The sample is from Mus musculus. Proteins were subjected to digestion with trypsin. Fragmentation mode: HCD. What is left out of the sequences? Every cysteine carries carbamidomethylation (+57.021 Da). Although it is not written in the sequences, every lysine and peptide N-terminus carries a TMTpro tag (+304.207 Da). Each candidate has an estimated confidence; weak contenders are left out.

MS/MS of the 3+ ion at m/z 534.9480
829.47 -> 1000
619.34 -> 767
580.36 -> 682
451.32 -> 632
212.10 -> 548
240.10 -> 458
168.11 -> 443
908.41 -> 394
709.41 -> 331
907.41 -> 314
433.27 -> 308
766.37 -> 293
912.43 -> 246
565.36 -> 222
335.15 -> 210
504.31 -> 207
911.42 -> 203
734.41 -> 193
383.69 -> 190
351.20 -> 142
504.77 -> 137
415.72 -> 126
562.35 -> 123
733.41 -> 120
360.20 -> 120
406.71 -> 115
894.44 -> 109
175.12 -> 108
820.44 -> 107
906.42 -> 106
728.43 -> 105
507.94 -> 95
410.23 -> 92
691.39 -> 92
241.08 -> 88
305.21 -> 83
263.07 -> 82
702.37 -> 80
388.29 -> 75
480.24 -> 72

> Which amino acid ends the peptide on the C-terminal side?
Lysine (K).

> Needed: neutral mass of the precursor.
1601.822 Da, calculated as (m/z − 1.00728) × 3.

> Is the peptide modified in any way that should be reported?
Yes (oxidation on M4).

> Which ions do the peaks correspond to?
305.21 is intact tag | 410.23 is y4-H2O(2+) | 433.27 is b1 | 451.32 is y1 | 504.31 is b2 | 562.35 is y2-H2O | 580.36 is y2 | 619.34 is b3 | 691.39 is y3-H2O | 702.37 is b4-CH4SO | 709.41 is y3 | 766.37 is b4 | 820.44 is y4-NH3 | 894.44 is b5

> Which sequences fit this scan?
* QADM(ox)QEEK, probability 0.99